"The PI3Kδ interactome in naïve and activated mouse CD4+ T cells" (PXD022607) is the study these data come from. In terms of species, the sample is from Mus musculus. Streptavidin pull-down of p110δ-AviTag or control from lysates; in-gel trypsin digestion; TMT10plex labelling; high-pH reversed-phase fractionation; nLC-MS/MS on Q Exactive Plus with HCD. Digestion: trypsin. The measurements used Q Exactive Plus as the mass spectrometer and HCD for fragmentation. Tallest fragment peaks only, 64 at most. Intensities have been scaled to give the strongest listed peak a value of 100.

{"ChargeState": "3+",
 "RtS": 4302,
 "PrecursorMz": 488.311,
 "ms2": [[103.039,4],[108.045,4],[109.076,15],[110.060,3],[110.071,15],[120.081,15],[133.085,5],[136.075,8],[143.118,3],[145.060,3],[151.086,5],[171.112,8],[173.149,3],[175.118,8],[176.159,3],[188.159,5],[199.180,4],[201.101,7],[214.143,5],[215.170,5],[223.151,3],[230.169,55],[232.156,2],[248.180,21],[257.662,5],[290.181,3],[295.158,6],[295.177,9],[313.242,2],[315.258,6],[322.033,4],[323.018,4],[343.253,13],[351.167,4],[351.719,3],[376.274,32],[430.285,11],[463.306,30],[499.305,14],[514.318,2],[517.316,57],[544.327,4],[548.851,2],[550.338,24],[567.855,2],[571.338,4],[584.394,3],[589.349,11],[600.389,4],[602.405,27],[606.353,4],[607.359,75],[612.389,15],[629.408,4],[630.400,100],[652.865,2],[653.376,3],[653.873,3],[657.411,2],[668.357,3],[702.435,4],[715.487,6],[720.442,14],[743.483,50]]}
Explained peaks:
376.274: y1+ +K[+229.1629]
463.306: y2+ +S
232.156: y2++
550.338: y3+ +S
607.359: y4+ +G
720.442: y5+ +I
343.253: b1+ +[+229.1629]-L
430.285: b2+ +S
517.316: b3+ +S
630.400: b4+ +L
743.483: b5+ +I
223.151: y2-H2O++
589.349: y4-H2O+
295.177: y4-H2O++
702.435: y5-H2O+
351.719: y5-H2O++
499.305: b3-H2O+
612.389: b4-H2O+
315.258: a1+
602.405: a4+
715.487: a5+
143.118: int. IG-CO
145.060: int. GS
171.112: int. IG
230.169: intact tag
Plausible peptides:
  [+229.1629]-LSSLIIGSSK[+229.1629]: 99%
Mods: a TMT 6/10/11-plex tag on the N-terminus and a TMT 6/10/11-plex tag on K10 | Molecular formula: C60[13C]8H121N13[15N]2O19 | Backbone bonds with an ion: 9 of 9 | From protein: La-related protein 4B (Larp4b, Q6A0A2) | Order taken from the database: none